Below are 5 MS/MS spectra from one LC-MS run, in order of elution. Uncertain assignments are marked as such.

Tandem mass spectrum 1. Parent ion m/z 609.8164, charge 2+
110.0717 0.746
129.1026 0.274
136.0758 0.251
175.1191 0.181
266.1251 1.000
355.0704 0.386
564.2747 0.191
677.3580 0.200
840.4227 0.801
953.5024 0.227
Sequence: AGHIYISGSASR
Certainty: fairly confident, 90%
Ions assigned:
* 110.0717 = imm. H
* 136.0758 = imm. Y
* 175.1191 = y1
* 266.1251 = b3
* 564.2747 = y6
* 677.3580 = y7
* 840.4227 = y8
* 953.5024 = y9

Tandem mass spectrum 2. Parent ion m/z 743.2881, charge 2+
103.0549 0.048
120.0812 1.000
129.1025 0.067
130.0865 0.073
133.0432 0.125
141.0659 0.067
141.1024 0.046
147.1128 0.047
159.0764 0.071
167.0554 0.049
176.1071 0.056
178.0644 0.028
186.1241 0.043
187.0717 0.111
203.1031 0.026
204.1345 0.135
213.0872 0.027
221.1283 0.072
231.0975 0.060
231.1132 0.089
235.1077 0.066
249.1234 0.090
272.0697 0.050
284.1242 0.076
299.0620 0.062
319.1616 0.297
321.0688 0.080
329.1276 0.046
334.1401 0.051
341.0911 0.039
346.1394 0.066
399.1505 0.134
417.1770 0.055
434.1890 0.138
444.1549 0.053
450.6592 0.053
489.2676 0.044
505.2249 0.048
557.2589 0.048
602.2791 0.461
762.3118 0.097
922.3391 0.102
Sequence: ADFTEC(cam)C(cam)PADD(cam)K
Certainty: leaning, 70%
Ions assigned:
* 120.0812 = imm. F
* 129.1025 = y1-H2O
* 130.0865 = y1-NH3
* 133.0432 = imm. C(cam)
* 147.1128 = y1
* 159.0764 = a2
* 187.0717 = b2
* 203.1031 = internal TE-CO
* 213.0872 = internal TE-H2O
* 221.1283 = internal FT-CO
* 231.0975 = internal TE
* 231.1132 = internal FT-H2O
* 249.1234 = internal FT
* 284.1242 = internal PAD
* 319.1616 = y2
* 321.0688 = internal C(cam)C(cam)
* 329.1276 = internal C(cam)PA
* 334.1401 = b3
* 417.1770 = b4-H2O
* 434.1890 = y3
* 444.1549 = internal C(cam)PAD
* 505.2249 = y4
* 602.2791 = y5
* 762.3118 = y6
* 922.3391 = y7

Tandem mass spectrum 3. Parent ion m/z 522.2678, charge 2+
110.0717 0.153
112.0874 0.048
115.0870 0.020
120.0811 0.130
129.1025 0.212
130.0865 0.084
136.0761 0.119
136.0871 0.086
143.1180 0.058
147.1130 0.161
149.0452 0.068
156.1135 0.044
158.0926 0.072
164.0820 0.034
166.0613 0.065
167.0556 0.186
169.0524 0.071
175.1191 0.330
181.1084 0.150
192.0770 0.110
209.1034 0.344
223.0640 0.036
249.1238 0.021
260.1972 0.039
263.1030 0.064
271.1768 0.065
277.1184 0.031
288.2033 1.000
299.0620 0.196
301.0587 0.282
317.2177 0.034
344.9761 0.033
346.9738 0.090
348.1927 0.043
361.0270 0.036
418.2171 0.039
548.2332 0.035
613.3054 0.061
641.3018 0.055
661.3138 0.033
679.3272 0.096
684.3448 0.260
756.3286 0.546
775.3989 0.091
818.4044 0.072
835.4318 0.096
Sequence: AHPALEDLR and a sodium ion in place of a proton (+21.982 Da), position not fixed by the fragments
Certainty: fairly confident, 90%
Ions assigned:
* 110.0717 = imm. H
* 112.0874 = imm. R-NH3
* 158.0926 = y1-NH3
* 175.1191 = y1
* 181.1084 = a2
* 209.1034 = b2
* 271.1768 = y2-NH3
* 288.2033 = y2
* 418.2171 = y7++
* 548.2332 = internal PALE(na)D
* 613.3054 = a6
* 641.3018 = b6
* 661.3138 = internal PALE(na)DL
* 756.3286 = b7
* 818.4044 = y7-NH3
* 835.4318 = y7

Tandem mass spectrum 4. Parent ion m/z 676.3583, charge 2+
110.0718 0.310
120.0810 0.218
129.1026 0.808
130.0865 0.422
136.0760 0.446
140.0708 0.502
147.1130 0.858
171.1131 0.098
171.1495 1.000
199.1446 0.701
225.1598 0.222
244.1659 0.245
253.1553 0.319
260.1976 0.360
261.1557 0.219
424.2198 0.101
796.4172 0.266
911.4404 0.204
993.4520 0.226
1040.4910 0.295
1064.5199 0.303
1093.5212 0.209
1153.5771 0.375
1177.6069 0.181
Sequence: VVIEDGTGEAVLK + a sodium ion in place of a proton (+21.982 Da) (site open)
Certainty: fairly confident, 90%
Ions assigned:
* 129.1026 = y1-H2O
* 130.0865 = y1-NH3
* 147.1130 = y1
* 171.1131 = internal AV
* 171.1495 = a2
* 199.1446 = b2
* 260.1976 = y2
* 796.4172 = y8
* 911.4404 = y9
* 993.4520 = b10
* 1040.4910 = y10
* 1153.5771 = y11

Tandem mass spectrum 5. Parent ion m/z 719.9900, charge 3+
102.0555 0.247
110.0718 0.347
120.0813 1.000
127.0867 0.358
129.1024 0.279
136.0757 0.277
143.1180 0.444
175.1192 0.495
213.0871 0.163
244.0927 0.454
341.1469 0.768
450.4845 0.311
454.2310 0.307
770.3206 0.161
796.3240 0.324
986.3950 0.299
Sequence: LPDQLPMTEFSEGDNH(cam)DR
Certainty: doubtful, 35%
Ions assigned:
* 102.0555 = imm. E
* 110.0718 = imm. H
* 120.0813 = imm. F
* 175.1192 = y1
* 213.0871 = internal PD
* 244.0927 = internal DQ
* 341.1469 = internal PDQ
* 454.2310 = b4
* 770.3206 = y6
* 796.3240 = y13++
* 986.3950 = y8

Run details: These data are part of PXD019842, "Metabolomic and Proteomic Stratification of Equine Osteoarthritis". Sample organism: Equus caballus. The digesting enzyme was trypsin. Run on Q Exactive.